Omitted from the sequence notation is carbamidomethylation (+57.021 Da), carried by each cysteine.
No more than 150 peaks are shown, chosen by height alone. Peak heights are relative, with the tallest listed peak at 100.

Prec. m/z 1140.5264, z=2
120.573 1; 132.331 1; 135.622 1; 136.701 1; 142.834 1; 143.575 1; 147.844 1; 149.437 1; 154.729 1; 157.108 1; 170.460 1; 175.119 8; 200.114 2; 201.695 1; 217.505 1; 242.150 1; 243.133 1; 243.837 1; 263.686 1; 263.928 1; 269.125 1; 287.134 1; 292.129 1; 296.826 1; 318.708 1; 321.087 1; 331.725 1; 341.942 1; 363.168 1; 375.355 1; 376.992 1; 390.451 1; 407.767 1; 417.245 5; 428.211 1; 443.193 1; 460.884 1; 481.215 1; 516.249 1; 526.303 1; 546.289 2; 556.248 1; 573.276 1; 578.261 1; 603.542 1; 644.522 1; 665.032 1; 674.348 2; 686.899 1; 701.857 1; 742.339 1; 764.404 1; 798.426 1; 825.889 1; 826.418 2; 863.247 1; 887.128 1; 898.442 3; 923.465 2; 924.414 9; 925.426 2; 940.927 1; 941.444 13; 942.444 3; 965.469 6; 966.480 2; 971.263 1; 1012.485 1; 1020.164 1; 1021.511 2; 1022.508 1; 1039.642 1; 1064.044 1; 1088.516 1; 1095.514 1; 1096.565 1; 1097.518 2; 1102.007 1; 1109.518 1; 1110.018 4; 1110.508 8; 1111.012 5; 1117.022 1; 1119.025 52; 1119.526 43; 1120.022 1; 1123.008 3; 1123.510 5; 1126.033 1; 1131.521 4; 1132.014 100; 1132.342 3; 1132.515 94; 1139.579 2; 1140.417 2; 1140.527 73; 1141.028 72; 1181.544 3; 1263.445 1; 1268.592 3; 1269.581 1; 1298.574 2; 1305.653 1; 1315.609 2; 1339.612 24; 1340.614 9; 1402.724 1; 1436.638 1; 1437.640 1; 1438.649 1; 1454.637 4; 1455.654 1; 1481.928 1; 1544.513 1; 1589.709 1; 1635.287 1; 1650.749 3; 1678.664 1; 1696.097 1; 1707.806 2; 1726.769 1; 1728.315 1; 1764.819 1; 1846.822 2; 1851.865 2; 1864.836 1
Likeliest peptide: [+43.0058]-RQTSGGPVDASSEYQQELER
Match confidence: 99%
Also possible: nothing close
Error: -1.4 ppm
Bond coverage: 14 of 19
Peaks accounted for: 157.108 [y1-H2O], 175.119 [y1], 200.114 [b1], 243.133 [int EL], 287.134 [y2-NH3], 292.129 [int YQ], 417.245 [y3], 516.249 [b4], 546.289 [y4], 556.248 [b5-NH3], 573.276 [b5], 674.348 [y5], 798.426 [a8], 825.889 [y14 2+], 826.418 [b8], 924.414 [b9-NH3], 925.426 [b9-NH3 isotope], 941.444 [b9], 942.444 [b9 isotope], 965.469 [y7], 966.480 [y7 isotope], 1012.485 [b10], 1131.521 [prec-H2O 2+], 1132.014 [prec-NH3 2+], 1132.515 [prec-NH3 2+ isotope], 1140.527 [prec 2+], 1141.028 [prec 2+ isotope], 1181.544 [y9], 1268.592 [y10], 1298.574 [b13-NH3], 1315.609 [b13], 1339.612 [y11], 1340.614 [y11 isotope], 1436.638 [y12-H2O], 1437.640 [y12-H2O isotope], 1438.649 [y12-H2O 2nd isotope], 1454.637 [y12], 1650.749 [y14], 1707.806 [y15], 1764.819 [y16], 1851.865 [y17]

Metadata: The analysed material came from Homo sapiens. Recorded for this sample: clinical group: histologically normal; time: adult; material: monocytes; extract: basic reversed-phase peptide fractionation; method: basic reversed-phase fractionation, LTQ Orbitrap Elite; fraction: 11. Proteins were cut into peptides with trypsin. Ions fragmented via HCD.